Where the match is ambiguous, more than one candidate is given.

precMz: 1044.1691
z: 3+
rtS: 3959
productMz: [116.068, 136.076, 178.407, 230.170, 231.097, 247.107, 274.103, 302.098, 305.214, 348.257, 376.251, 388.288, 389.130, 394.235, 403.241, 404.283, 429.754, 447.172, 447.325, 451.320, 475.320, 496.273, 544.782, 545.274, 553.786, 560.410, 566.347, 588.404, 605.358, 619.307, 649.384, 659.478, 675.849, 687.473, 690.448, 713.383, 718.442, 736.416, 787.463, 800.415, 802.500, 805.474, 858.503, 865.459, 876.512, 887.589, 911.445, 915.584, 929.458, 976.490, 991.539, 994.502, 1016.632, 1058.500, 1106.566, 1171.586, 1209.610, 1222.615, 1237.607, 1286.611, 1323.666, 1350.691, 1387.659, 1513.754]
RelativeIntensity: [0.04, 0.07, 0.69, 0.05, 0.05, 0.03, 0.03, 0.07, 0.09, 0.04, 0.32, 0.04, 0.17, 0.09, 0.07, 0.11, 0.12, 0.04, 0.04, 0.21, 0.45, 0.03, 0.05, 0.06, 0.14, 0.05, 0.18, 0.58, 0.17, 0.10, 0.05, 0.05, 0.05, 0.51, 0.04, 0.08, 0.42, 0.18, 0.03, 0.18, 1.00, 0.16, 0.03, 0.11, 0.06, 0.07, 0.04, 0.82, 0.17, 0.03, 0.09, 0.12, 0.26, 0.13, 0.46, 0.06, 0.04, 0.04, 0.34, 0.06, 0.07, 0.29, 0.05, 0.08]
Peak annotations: y1 +K(tmtpro) at 451.320 | y2 +D at 566.347 | y3 +M(ox) at 713.383 | y4 +S at 800.415 | y5 +E at 929.458 | y6 +E at 1058.500 | y7 +L at 1171.586 | y8 +D at 1286.611 | y9 +T at 1387.659 | b1 +(tmtpro)-V at 404.283 | b3 +SN at 605.358 | b4 +I at 718.442 | b5 +S at 805.474 | b6 +A at 876.512 | b7 +D at 991.539 | b8 +D at 1106.566 | b9 +M at 1237.607 | b10 +L at 1350.691 | b11 +Y at 1513.754 | y3-CH4SO at 649.384 | y4-CH4SO at 736.416 | y5-CH4SO at 865.459 | y5-H2O at 911.445 | y6-CH4SO at 994.502 | y8-CH4SO at 1222.615 | y9-CH4SO at 1323.666 | b5-H2O at 787.463 | b6-H2O at 858.503 | a4 at 690.448 | a9 at 1209.610 | int(SAD) at 274.103 | int(ADD) at 302.098 | int(SADD) at 389.130 | int(TETD) at 447.172 | imm Y at 136.076 | cleaved tag at 305.214
Putative peptide: (tmtpro)-VSNISADDMLYTETDLEESM(ox)DK(tmtpro)
Reliability: 0.99
Also possible: n/a
Molecular formula: C119[13C]14H214N26[15N]4O51S2; Theoretical neutral mass: 3129.4867 Da; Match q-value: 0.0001; Source protein: Cleavage and polyadenylation specificity factor subunit 3 (CPSF3, Q9UKF6); Protein positions: 113-134

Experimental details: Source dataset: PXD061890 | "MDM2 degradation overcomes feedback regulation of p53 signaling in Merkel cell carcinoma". Species of origin: Homo sapiens. The digest was prepared with trypsin. Recorded with HCD fragmentation (instrument: Orbitrap Fusion Lumos).